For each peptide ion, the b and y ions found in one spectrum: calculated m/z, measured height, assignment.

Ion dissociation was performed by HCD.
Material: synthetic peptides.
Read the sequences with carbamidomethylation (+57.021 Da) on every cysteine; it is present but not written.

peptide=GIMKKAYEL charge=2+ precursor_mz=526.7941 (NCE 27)
132.102 262 y1
171.113 434 b2
261.145 121 y2
302.153 61 b3
424.208 40 y3
441.741 807 y7++
461.247 444 b8++
498.283 151 y8++
558.343 91 b5
623.340 353 y5
629.380 222 b6
792.444 333 b7
882.475 999 y7
921.486 202 b8

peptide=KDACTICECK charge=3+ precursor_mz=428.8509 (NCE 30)
147.113 60 y1
244.129 40 b2
298.612 60 y4++
307.143 460 y2
315.166 70 b3
436.186 90 y3
475.197 130 b4
576.245 320 b5
596.217 999 y4
689.329 30 b6
709.301 70 y5

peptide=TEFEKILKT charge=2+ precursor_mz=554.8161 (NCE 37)
120.066 160 y1
231.098 999 b2
248.160 330 y2
361.245 110 y3
378.166 150 b3
439.771 90 y7++
474.329 90 y4
495.287 80 b8++
504.292 70 y8++
507.209 160 b4
602.424 180 y5
635.304 80 b5
748.388 290 b6
861.472 120 b7
878.535 330 y7
989.567 20 b8
1007.577 50 y8

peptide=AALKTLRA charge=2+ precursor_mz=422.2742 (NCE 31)
143.081 200 b2
246.156 30 y2
256.166 20 b3
294.695 210 y5++
351.237 240 y6++
359.240 120 y3
377.750 60 b7++
386.756 420 y7++
460.288 999 y4
588.383 979 y5
701.467 460 y6
772.504 60 y7

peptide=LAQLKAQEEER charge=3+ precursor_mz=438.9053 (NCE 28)
175.119 50 y1
185.128 220 b2
304.162 120 y2
313.187 70 b3
433.204 60 y3
445.222 230 y7++
501.764 310 y8++
562.247 100 y4
565.794 370 y9++
601.312 999 y10++
690.305 130 y5
761.342 420 y6
889.437 210 y7
1002.521 70 y8

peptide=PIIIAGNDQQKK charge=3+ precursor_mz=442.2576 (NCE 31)
147.113 999 y1
211.144 500 b2
266.166 30 y4++
275.208 150 y2
324.228 230 b3
380.701 60 y6++
403.266 50 y3
409.212 180 y7++
437.312 120 b4
444.730 460 y8++
501.272 360 y9++
531.325 120 y4
557.814 350 y10++
614.356 150 y11++
646.352 80 y5
760.395 70 y6
817.416 230 y7
888.453 609 y8
1001.537 150 y9

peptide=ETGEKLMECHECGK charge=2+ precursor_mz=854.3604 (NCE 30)
204.134 150 y2
288.119 90 b3
364.165 799 y3
417.162 130 b4
493.208 360 y4
545.257 90 b5
630.266 280 y5
646.283 320 y10++
658.341 310 b6
672.782 170 b11++
739.315 470 y12++
752.797 110 b12++
781.308 230 b13++
789.381 80 b7
789.839 360 y13++
790.297 699 y6
918.424 120 b8
919.340 460 y7
1050.380 999 y8
1163.464 949 y9
1215.513 190 b10
1291.559 280 y10
1344.556 200 b11
1477.623 130 y12

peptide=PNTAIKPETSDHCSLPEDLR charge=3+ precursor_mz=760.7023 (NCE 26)
175.119 43 y1
212.103 206 b2
288.203 999 y2
313.151 130 b3
384.188 185 b4
403.230 22 y3
497.272 174 b5
563.769 163 y9++
621.283 11 y10++
625.367 65 b6
629.325 304 y5
646.318 119 b12++
715.322 43 y12++
726.333 152 b13++
742.409 65 y6
769.849 87 b14++
826.391 185 b15++
828.370 423 y14++
829.441 185 y7
851.462 43 b8
892.418 293 y15++
948.960 217 y16++
984.478 130 y17++
989.472 185 y8
996.952 543 b18++
1035.002 119 y18++
1039.542 11 b10
1053.494 22 b19++
1092.024 43 y19++
1126.531 11 y9
1154.569 87 b11
1655.733 11 y14

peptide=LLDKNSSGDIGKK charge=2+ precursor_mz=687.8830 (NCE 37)
147.113 547 y1
227.175 315 b2
275.208 189 y2
332.229 505 y3
342.202 95 b3
445.313 757 y4
517.285 410 y10++
574.799 242 y11++
584.340 158 b5
617.362 137 y6
631.341 84 y12++
704.394 221 y7
791.426 662 y8
905.469 999 y9
930.453 242 b9
1033.564 168 y10
1148.591 599 y11

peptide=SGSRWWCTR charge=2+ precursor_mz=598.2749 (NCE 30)
145.061 130 b2
175.119 689 y1
276.167 150 y2
388.194 350 b4
436.197 390 y3
482.732 50 y6++
511.219 50 b8++
554.759 50 y8++
574.273 380 b5
622.277 629 y4
760.353 390 b6
808.356 999 y5
920.383 280 b7
1021.431 230 b8

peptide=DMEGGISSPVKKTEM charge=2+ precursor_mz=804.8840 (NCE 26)
247.075 384 b2
376.117 230 b3
380.149 154 y3
490.160 538 b5
508.244 384 y4
560.308 77 y10++
588.818 154 y11++
603.244 307 b6
617.329 615 y12++
636.339 384 y5
665.837 461 b13++
681.850 615 y13++
690.276 154 b7
730.359 999 b14++
747.371 615 y14++
777.308 77 b8
832.460 692 y7
919.492 307 y8
1006.524 999 y9
1119.608 77 y10
1176.629 154 y11
1229.620 230 b12
1233.651 230 y12

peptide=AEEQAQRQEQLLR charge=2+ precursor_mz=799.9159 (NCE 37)
175.119 999 y1
201.087 509 b2
288.203 170 y2
330.130 180 b3
401.287 110 y3
458.188 130 b4
471.778 60 y7++
529.225 100 b5
529.346 390 y4
535.747 60 b9++
571.325 80 y9++
599.776 80 b10++
635.355 410 y10++
656.318 50 b11++
657.284 30 b6
658.388 200 y5
699.876 569 y11++
764.397 40 y12++
786.447 320 y6
813.385 150 b7
941.444 60 b8
1070.486 380 b9
1198.545 250 b10
1311.629 190 b11
1424.713 180 b12

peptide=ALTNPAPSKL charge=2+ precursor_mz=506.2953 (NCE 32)
132.102 20 y1
185.128 450 b2
260.197 120 y2
286.176 140 b3
306.689 190 y6++
347.229 70 y3
400.219 40 b4
444.282 829 y4
515.319 190 y5
612.372 999 y6
726.414 200 y7
827.462 360 y8